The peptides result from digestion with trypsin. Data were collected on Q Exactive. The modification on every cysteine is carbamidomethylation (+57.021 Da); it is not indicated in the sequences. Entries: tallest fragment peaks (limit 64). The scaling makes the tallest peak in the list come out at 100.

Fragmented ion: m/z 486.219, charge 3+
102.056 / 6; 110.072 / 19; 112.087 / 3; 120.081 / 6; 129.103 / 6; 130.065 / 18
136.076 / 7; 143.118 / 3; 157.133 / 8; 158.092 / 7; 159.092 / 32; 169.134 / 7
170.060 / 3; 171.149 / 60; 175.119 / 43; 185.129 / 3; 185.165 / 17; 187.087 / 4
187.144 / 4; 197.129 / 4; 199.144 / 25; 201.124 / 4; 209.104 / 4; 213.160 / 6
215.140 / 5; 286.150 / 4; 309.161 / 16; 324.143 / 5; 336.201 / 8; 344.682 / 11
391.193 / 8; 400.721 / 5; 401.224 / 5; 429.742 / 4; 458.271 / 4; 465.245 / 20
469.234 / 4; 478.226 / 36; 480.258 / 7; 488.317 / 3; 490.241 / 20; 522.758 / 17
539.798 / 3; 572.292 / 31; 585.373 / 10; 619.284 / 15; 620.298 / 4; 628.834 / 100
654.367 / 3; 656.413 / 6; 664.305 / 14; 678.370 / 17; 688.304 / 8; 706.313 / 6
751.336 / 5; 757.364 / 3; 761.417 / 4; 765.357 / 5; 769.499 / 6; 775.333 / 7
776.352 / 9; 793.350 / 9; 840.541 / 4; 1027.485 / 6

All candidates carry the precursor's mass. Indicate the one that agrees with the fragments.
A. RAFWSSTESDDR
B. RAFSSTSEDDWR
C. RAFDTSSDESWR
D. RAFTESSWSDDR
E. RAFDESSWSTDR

Option E. Matched b and y fragment ions: 1 for A, 1 for B, 3 for C, 1 for D and 9 for E.

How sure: 99%
Peaks accounted for: 102.06 Imm-E | 112.09 Imm-R-NH3 | 120.08 Imm-F | 158.09 y(1)-NH3 | 159.09 Imm-W | 175.12 y(1) | 324.14 y(5)-NH3^2 | 391.19 y(3) | 478.23 y(4) | 490.24 b(4) | 619.28 b(5) | 664.31 y(5) | 688.30 b(6)-H2O | 706.31 b(6) | 751.34 y(6) | 765.36 a(7) | 775.33 b(7)-H2O | 793.35 b(7)